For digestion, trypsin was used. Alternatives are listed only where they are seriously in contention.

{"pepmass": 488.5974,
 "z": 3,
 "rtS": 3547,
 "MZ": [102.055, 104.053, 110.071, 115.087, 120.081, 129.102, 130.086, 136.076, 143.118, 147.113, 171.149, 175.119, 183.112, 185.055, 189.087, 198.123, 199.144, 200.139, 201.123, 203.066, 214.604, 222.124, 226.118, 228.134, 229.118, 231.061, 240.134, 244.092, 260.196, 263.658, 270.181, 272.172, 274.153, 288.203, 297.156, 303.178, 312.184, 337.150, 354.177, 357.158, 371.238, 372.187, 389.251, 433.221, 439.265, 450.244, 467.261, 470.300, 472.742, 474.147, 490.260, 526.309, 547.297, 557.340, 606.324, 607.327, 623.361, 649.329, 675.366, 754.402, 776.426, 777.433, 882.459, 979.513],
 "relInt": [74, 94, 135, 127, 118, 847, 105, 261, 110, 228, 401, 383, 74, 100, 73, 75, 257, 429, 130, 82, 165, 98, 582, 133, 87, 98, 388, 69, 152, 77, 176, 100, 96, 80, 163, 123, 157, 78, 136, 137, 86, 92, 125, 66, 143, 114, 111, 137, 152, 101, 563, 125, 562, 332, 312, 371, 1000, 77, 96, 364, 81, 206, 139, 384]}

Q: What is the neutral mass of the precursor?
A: Using (m/z − 1.00728) × 3, the mass is 1462.770 Da.

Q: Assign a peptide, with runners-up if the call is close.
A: EKNIPQMPHTLR
Est. probability: 0.99

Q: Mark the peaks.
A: a1+ at 102.055 | immonium M at 104.053 | immonium H at 110.071 | y1+ at 175.119 | b2-H2O+ at 240.134 | y4++ at 263.658 | y2+ at 288.203 | y5-H2O++ at 303.178 | y5++ at 312.184 | b3-H2O+ at 354.177 | internal PQM at 357.158 | y3-H2O+ at 371.238 | b3+ at 372.187 | y3+ at 389.251 | y7-NH3++ at 433.221 | b4-H2O+ at 467.261 | y8++ at 490.260 | y4+ at 526.309 | y5+ at 623.361 | y6+ at 754.402 | y7+ at 882.459 | y8+ at 979.513

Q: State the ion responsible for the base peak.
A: m/z 623.361, ion y5+, the last 5 residues (PHTLR), charge 1+.

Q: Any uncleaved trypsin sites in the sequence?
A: Yes, 1: after K2.